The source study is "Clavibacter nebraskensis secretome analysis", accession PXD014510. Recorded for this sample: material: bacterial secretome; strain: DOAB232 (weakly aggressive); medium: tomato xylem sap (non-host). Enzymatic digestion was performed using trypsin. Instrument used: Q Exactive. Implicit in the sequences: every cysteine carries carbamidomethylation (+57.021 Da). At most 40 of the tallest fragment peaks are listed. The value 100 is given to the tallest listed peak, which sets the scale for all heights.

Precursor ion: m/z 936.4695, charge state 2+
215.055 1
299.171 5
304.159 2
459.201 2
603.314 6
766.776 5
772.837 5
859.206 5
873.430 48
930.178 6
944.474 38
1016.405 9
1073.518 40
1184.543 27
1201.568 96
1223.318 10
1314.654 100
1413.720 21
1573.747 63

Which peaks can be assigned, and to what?
304.159 (y2), 603.314 (y5), 873.430 (y8), 944.474 (y9), 1073.518 (y10), 1201.568 (y11), 1314.654 (y12), 1413.720 (y13), 1573.747 (y14), 299.171 (b3), 459.201 (b4), 1184.543 (y11-NH3)

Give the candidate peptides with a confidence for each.
NALCVIQEAGNVGLEER - 99%

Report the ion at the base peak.
The ion y12 accounts for m/z 1314.654: the last 12 residues (IQEAGNVGLEER), charge 1+.

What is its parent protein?
Sugar ABC transporter, substrate-binding protein (CMN_00748, A0AAI9EIB1), residues 166 to 182.

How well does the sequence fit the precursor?
+2.0 ppm, based on a calculated m/z of 936.4676.

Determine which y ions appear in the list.
y2, y5, y8, y9, y10, y11, y12, y13 and y14.